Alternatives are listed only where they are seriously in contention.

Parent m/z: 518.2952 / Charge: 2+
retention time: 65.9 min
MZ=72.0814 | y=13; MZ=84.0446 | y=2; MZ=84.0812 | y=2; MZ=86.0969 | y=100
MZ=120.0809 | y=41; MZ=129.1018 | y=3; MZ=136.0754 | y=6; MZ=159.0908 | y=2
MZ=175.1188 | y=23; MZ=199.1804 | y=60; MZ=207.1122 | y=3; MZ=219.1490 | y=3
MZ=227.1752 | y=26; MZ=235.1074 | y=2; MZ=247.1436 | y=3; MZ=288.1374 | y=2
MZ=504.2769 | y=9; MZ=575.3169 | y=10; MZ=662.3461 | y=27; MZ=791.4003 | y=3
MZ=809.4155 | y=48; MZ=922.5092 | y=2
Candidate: LLFSATLDR
How sure: 99%
PTMs: none; Chemical formula: C47H78N12O14; Monoisotopic mass: 1034.5760 Da; Precursor mass error: -0.2 ppm; Share of listed intensity explained: 90%; Backbone bonds with an ion: 5 of 8; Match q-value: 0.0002; Neutral mass: 1034.576 Da
Annotated peaks:
86.0969  immonium L/I
199.1804  a2
809.4155  y7
120.0809  immonium F
662.3461  y6
227.1752  b2
175.1188  y1
575.3169  y5
504.2769  y4
791.4003  y7-H2O
207.1122  FS-CO internal
235.1074  FS internal

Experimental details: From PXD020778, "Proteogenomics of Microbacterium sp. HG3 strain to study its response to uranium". The biological source of the sample is Microbacterium sp. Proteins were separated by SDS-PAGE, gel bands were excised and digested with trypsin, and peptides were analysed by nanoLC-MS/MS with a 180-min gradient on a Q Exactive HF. Conditions of this sample: strain: HG3. The protease used was trypsin. Run on Q Exactive HF.